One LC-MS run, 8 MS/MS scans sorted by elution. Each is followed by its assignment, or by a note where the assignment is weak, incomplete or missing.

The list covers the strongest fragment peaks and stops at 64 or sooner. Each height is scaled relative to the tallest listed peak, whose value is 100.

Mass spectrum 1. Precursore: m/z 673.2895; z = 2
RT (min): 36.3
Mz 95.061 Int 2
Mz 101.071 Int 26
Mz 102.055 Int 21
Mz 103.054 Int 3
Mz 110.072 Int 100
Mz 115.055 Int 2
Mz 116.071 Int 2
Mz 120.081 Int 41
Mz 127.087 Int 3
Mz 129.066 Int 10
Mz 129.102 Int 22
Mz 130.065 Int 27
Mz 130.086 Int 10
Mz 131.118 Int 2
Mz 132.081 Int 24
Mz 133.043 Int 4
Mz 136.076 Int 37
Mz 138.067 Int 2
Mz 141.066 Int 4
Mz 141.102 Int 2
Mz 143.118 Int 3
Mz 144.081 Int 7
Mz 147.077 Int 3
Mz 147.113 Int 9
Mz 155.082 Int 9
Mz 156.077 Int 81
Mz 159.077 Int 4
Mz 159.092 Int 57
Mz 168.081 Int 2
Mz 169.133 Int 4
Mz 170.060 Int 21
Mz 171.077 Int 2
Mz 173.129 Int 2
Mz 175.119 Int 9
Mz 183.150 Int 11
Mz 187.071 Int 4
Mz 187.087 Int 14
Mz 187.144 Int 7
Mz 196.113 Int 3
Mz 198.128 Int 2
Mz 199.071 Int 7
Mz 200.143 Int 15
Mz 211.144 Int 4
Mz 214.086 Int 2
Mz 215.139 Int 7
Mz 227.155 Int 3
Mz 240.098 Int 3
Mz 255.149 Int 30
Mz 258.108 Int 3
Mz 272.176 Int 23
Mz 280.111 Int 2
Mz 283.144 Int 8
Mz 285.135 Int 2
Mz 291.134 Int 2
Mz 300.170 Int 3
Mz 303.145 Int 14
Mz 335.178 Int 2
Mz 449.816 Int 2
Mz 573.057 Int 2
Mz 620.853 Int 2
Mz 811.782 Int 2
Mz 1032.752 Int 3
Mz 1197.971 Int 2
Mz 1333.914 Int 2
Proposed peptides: none found
Precursor neutral mass: 1344.564 Da

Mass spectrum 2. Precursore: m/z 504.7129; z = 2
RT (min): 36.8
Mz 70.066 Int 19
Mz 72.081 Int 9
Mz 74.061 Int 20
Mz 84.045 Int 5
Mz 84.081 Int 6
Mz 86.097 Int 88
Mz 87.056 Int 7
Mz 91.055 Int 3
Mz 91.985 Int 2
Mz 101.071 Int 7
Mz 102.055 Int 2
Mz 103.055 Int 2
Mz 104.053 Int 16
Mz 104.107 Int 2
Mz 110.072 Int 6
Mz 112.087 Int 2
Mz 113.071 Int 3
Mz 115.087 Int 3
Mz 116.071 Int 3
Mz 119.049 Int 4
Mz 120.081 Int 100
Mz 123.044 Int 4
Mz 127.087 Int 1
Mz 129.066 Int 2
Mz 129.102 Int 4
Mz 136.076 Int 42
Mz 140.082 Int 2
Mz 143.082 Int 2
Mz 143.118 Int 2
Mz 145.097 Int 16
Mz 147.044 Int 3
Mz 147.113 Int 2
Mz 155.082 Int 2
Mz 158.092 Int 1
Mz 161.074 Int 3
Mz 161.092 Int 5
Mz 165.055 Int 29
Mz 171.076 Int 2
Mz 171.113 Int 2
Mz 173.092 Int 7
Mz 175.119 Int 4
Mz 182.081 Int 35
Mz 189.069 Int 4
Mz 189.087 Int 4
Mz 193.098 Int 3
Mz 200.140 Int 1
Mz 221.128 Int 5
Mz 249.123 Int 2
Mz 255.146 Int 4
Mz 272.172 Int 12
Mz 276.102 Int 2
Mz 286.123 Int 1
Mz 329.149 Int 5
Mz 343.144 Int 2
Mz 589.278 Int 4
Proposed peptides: no reliable match
Precursor neutral mass: 1007.411 Da

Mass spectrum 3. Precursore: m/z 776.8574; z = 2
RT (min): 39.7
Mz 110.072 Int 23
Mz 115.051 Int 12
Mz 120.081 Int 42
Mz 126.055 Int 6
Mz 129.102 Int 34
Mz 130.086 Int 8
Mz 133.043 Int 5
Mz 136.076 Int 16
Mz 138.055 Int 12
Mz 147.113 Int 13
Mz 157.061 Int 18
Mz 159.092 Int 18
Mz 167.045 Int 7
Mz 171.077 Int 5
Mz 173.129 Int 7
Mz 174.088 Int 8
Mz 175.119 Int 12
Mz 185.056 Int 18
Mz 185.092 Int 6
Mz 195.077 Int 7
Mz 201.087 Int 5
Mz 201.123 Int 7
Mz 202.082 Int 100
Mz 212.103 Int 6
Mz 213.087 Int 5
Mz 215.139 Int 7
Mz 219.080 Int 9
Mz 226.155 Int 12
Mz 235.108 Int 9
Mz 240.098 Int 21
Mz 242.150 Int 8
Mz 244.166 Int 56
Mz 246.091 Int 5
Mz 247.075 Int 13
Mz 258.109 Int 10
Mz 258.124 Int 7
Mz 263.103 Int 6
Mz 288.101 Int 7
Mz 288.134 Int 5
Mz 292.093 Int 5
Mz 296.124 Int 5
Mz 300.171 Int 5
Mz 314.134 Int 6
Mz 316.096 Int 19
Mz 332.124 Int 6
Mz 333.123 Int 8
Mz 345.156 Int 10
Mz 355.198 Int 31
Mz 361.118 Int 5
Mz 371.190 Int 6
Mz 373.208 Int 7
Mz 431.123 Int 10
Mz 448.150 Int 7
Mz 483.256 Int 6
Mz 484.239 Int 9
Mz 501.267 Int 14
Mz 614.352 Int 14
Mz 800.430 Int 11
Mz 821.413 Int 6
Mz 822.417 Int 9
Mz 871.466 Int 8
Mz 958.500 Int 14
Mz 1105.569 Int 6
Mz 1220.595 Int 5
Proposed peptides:
1. SNMDFSAWIQEPK (99%)
Chemical formula: C69H101N17O22S
Precursor neutral mass: 1551.700 Da
Order taken from the database: S1-N2
Labelled peaks: imm F 120.08, y1-H2O+ 129.10, y1-NH3+ 130.09, y1+ 147.11, imm W 159.09, a2+ 174.09, b2-NH3+ 185.06, b2+ 202.08, int(MD-CO) 219.08, y2-H2O+ 226.16, int(FS) 235.11, int(QE-H2O) 240.10, int(IQ) 242.15, y2+ 244.17, int(NM) 246.09, int(MD) 247.08, int(QE) 258.11, int(AW) 258.12, int(DF) 263.10, int(WI) 300.17, b3-NH3+ 316.10, b3+ 333.12, int(SAW) 345.16, y3-H2O+ 355.20, int(NMD) 361.12, int(IQE) 371.19, y3+ 373.21, b4-NH3+ 431.12, b4+ 448.15, y4-H2O+ 483.26, y4-NH3+ 484.24, y4+ 501.27, y5+ 614.35, y6+ 800.43, y7+ 871.47, y8+ 958.50, y9+ 1105.57, y10+ 1220.60

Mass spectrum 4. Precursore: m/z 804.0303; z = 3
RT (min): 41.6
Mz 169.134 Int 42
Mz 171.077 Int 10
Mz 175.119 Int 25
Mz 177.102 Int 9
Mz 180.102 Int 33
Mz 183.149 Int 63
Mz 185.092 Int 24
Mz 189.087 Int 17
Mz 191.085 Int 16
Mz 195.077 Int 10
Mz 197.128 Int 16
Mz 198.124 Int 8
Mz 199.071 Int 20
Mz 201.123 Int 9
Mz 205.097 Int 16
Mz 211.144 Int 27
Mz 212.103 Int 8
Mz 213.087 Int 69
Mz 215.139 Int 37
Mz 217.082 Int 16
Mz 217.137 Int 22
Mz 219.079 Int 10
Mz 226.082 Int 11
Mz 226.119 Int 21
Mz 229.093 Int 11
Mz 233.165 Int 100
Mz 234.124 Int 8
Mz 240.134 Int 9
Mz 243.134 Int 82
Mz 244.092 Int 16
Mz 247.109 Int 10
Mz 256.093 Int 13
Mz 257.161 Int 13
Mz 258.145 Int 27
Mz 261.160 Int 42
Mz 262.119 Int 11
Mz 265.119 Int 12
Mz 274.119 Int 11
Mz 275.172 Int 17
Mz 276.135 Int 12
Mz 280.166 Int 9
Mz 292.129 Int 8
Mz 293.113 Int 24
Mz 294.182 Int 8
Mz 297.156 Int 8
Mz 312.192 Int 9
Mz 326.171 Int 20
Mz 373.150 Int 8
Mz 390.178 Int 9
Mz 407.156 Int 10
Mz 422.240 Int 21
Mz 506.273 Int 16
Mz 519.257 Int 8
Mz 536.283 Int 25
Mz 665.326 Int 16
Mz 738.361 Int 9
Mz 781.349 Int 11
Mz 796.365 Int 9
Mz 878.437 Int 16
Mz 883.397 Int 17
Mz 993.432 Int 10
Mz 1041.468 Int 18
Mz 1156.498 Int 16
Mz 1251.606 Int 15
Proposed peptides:
1. FIYENNPDLFGSESMENFQK as its M+1 isotope (99%)
Chemical formula: C108H153N25O36S
Precursor neutral mass: 2409.069 Da (M+1 peak)
Order taken from the database: F1-I2, Y3-N6, P7-D8, L9-F10, G11-E13, Q19-K20
Labelled peaks: a2+ 233.17, y2-H2O+ 257.16, y2-NH3+ 258.15, b2+ 261.16, int(FGS-H2O) 274.12, y2+ 275.17, int(FGS) 292.13, int(PDL) 326.17, y6-NH3++ 390.18, int(YEN) 407.16, y3+ 422.24, y4-NH3+ 519.26, y4+ 536.28, y5+ 665.33, b6+ 781.35, y6+ 796.37, y7+ 883.40, b8+ 993.43, y10+ 1156.50

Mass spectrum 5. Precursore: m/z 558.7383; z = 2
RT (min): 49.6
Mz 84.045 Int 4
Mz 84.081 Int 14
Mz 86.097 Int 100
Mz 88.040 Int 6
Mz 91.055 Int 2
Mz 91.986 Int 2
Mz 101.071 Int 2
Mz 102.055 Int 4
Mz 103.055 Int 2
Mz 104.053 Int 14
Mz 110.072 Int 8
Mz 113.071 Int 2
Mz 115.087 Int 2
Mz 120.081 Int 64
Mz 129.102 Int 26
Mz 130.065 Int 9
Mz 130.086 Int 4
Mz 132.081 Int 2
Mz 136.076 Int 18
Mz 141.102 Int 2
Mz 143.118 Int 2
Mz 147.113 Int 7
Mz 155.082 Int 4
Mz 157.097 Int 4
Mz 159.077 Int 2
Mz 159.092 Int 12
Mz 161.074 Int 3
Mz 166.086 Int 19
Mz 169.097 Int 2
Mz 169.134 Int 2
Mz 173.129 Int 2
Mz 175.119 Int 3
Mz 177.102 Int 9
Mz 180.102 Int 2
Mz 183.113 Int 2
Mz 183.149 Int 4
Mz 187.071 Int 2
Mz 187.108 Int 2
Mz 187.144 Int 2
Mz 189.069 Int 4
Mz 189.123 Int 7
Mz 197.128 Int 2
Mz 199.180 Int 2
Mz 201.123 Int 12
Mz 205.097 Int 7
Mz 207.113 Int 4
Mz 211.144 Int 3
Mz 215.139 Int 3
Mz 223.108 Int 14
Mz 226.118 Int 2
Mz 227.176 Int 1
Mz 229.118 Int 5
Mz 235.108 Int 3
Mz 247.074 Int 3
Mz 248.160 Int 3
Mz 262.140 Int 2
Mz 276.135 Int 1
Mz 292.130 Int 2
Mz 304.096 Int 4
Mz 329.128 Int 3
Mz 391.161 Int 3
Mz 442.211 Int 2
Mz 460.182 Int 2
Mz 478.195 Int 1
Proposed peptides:
1. FGADSFGMDLG (60%)
2. other (40%)
Precursor neutral mass: 1115.462 Da
Labelled peaks: imm L/I 86.10, imm D 88.04, imm M 104.05, imm F 120.08, int(AD-CO) 159.08, int(GM-CO) 161.07, a2+ 177.10, int(AD) 187.07, int(GM) 189.07, y2+ 189.12, int(DL-CO) 201.12, b2+ 205.10, int(SF-CO) 207.11, int(DL) 229.12, int(SF) 235.11, int(MD) 247.07, b3+ 276.14, int(SFG) 292.13, int(GMD) 304.10, b4+ 391.16, b5-H2O+ 460.18, b5+ 478.20

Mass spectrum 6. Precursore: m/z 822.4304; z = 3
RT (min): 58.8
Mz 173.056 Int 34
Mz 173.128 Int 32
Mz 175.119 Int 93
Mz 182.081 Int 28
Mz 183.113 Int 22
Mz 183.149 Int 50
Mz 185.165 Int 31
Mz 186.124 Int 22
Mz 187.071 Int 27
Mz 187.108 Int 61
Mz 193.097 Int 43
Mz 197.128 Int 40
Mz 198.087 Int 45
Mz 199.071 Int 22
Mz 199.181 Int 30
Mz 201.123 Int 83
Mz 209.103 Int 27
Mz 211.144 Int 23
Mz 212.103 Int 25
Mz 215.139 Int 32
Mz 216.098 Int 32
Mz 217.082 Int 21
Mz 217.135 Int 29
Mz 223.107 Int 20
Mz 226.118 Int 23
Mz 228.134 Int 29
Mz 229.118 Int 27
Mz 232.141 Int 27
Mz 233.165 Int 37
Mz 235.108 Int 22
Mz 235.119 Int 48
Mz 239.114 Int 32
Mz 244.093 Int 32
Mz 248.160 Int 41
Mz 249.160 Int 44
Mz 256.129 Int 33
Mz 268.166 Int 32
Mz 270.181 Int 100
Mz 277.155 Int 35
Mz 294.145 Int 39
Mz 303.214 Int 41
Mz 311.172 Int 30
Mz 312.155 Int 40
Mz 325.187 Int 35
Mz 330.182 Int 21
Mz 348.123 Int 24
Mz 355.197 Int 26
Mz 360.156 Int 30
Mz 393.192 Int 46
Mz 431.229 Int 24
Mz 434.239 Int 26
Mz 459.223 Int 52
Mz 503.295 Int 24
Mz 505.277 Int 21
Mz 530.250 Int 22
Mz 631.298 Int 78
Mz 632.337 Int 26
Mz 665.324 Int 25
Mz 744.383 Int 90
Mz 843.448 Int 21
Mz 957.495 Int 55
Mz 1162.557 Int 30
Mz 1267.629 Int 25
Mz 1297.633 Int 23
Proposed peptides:
1. QPIFVSVSVLTEGGGEMVEAEKR as its M+3 isotope (75%)
2. other (25%)
Precursor neutral mass: 2464.269 Da (M+3 peak)
Labelled peaks: y1+ 175.12, b2+ 226.12, y2+ 303.21, y4+ 503.30, y5+ 632.34, y11+ 1162.56

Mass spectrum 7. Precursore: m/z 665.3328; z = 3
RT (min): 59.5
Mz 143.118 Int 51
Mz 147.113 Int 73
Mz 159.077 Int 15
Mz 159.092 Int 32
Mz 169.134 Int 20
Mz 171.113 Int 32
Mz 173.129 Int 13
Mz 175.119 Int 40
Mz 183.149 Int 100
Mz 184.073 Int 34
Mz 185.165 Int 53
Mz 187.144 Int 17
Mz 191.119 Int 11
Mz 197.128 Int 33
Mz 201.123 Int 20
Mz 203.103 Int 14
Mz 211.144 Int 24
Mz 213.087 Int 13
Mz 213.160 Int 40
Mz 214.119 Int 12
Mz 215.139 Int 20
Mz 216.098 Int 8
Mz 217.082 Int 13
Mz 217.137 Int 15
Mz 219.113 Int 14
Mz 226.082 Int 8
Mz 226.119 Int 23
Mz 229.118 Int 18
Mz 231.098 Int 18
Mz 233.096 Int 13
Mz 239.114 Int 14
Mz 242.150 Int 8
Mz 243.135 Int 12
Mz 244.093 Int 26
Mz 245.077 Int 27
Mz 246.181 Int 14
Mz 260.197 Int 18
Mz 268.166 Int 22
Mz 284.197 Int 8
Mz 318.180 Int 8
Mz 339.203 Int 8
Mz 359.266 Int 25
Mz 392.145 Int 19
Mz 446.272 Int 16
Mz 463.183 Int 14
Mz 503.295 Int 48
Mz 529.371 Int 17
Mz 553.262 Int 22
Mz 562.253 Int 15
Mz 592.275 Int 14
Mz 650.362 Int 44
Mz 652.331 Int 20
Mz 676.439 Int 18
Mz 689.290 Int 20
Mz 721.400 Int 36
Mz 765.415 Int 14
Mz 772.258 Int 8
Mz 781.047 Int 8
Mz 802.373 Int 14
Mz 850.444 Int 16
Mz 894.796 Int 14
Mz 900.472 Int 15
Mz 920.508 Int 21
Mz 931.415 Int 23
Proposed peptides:
1. AGDADGDGMLGLDEFAVLVK as its M+1 isotope (60%)
2. AGDADGDGMIGINEFAVLVK as its M+2 isotope (20%)
3. AGDADGDGMIGIN[+0.9840]EFAVLVK as its M+1 isotope (5%)
4. other (15%)
Precursor neutral mass: 1992.977 Da (M+1 peak)
Labelled peaks under the best match: y1+ 147.11, a3+ 216.10, b3-H2O+ 226.08, b3+ 244.09, y2+ 246.18, y3+ 359.27, y5+ 529.37, y6+ 676.44, b9-H2O+ 772.26, y8+ 920.51

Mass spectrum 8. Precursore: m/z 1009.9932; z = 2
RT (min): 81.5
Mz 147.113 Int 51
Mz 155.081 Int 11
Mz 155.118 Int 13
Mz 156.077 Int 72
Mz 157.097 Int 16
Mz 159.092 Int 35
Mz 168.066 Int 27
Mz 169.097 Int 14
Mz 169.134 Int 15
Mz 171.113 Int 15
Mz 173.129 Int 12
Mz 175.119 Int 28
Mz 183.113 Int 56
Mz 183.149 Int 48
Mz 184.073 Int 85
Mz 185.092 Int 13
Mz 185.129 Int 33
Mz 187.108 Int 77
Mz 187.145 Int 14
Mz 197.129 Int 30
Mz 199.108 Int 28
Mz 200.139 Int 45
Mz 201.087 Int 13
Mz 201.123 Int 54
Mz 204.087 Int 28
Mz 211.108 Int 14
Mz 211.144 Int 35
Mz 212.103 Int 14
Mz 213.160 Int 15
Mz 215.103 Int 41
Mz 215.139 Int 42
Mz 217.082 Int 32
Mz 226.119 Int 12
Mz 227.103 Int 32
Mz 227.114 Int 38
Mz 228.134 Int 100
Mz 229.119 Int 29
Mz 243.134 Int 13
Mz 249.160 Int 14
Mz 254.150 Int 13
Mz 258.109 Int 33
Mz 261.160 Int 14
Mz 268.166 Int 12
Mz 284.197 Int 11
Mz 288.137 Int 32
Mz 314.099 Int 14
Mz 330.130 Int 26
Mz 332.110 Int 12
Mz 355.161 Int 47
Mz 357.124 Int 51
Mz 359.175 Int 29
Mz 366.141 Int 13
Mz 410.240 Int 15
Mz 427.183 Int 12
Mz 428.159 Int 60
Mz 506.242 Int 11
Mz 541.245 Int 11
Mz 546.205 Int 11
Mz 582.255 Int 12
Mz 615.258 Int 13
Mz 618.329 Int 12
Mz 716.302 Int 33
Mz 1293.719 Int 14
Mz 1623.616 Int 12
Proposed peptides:
1. DVDDTLTAFVLITMQEAH (70%)
2. other (30%)
Precursor neutral mass: 2017.972 Da
Labelled peaks: y1+ 156.08, a2+ 187.11, b2+ 215.10, y2+ 227.11, b3+ 330.13, b5+ 546.21, y5+ 615.26, y6+ 716.30

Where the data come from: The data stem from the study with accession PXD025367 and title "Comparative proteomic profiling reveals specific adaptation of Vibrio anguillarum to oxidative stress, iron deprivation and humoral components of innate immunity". Cultures in LB with 2% salt (LBs20) at 25°C harvested at several OD600 values or grown in M9va with salmon serum; pellet and secretome separated, bead homogenization, TCA precipitation, trypsin digestion, nanoLC-MS/MS on Ultimate 3000 with Q Exactive. Sample conditions: organism: Vibrio anguillarum. Protein cleavage by trypsin. Instrument: Q Exactive; fragmentation: HCD.